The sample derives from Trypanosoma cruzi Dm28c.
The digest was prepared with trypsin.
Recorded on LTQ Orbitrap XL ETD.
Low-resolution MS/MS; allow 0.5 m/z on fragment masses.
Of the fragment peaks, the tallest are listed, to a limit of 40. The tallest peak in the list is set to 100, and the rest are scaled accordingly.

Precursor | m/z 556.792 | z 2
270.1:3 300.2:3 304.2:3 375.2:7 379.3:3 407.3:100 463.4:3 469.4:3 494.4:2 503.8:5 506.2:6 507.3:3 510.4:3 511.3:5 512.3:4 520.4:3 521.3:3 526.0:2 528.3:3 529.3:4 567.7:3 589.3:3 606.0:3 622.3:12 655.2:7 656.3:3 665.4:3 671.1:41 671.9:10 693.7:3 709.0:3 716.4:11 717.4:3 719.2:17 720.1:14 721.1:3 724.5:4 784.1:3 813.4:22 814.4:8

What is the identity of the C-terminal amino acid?
Arginine, i.e. R.

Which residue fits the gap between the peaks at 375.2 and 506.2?
Peak-to-peak difference 131.0; matches methionine (M), residue mass 131.0.

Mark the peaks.
407.3: y7(2+)
813.4: y7
716.4: y6
814.4: y7+i
375.2: y3
506.2: y4
589.3: b6-H2O
304.2: y2
300.2: b3
717.4: y6+i
507.3: y4+i
379.3: b4-H2O
494.4: b5

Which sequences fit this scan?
{"EGLPPLMAER": "99%"}

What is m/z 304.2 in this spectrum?
m/z 304.2, ion y2, the last 2 residues (ER), charge 1+.

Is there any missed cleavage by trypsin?
No, none.